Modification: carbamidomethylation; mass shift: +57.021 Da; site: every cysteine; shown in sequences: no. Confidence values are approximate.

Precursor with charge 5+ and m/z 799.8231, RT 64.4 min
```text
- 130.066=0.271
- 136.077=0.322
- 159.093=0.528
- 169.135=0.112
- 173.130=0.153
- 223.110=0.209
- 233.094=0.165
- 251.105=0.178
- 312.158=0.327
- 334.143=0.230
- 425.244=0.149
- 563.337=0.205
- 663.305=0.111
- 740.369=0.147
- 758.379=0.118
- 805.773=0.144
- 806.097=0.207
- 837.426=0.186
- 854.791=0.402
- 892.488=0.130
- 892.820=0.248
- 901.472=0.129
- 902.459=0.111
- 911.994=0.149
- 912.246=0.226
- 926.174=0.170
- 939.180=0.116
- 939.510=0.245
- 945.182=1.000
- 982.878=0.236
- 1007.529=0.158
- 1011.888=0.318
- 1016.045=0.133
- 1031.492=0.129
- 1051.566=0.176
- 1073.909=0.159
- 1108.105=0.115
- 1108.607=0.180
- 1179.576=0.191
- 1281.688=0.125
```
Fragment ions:
| m/z | ion |
|---|---|
| 563.337 | y4 |
| 1007.529 | y8 |
| 1179.576 | y10 +GD |
| 837.426 | y14 2+ |
| 901.472 | y15 2+ +K |
| 1016.045 | y17 2+ +TK |
| 1051.566 | y18 2+ +A |
| 1108.105 | y19 2+ +L |
| 805.773 | y21 3+ +AE |
| 1281.688 | y22 2+ +F |
| 854.791 | y22 3+ |
| 892.488 | y23 3+ +I |
| 926.174 | y24 3+ +T |
| 945.182 | y25 3+ +G |
| 982.878 | y26 3+ +I |
| 1011.888 | y27 3+ +S |
| 1073.909 | y28 3+ +W |
| 251.105 | b2 +YS |
| 663.305 | b6 |
| 939.510 | b25 3+ |
| 233.094 | b2-H2O |
| 334.143 | b3-H2O |
| 758.379 | b7-H2O |
| 1031.492 | b9-H2O |
| 223.110 | a2 |
| 312.158 | int. PVD |
| 425.244 | int. PVDI |
| 136.077 | imm. Y |
| 159.093 | imm. W |
| 892.820 | y23 3+ isotope |
| 1108.607 | y19 2+ isotope |
Match: YSTPVDIWSIGTIFAELATKKPLFHGDSEIDQLFR
Confidence: 99%
Mods: none; Elemental formula: C186H280N44O54; Error: +6.9 ppm; Bonds covered: 18 of 34; Source protein: Cyclin-dependent kinase 1 (CDK1, P06493); Location: 181-215; Species: Homo sapiens; Residues whose order the peaks leave open: Y1-S2, T3-D6, A15-E16, T19-K20, P22-H25, G26-D27, S28-D31, Q32-R35

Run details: In terms of species, the sample is from Homo sapiens. The enzyme used for digestion was trypsin. The technique used to fragment the peptides was HCD.